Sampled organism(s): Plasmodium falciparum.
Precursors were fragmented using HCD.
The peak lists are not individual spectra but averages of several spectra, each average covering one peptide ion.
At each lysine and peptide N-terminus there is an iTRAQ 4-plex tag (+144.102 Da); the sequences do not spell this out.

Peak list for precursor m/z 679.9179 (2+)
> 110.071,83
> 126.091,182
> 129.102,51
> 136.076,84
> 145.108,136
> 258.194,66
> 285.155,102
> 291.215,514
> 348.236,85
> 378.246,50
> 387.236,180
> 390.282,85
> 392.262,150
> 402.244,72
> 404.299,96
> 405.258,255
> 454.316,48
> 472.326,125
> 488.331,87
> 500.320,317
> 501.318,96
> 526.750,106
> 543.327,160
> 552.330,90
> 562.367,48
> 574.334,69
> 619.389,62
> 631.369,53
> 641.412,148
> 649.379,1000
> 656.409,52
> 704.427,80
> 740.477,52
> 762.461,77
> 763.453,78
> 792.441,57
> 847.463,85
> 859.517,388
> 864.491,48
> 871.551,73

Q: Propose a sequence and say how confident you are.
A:
  IEIPLPFGGK, 0.99

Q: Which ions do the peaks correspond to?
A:
m/z 291.215: y1
m/z 348.236: y2
m/z 405.258: y3
m/z 552.330: y4
m/z 649.379: y5
m/z 762.461: y6
m/z 859.517: y7
m/z 258.194: b1
m/z 387.236: b2
m/z 500.320: b3
m/z 472.326: a3
m/z 145.108: whole tag
m/z 501.318: b3 isotope

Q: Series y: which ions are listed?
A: y1, y2, y3, y4, y5, y6 and y7.

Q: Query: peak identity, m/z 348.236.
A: The ion observed at m/z 348.236 is y2. It represents the last 2 residues (GK), charge 1+.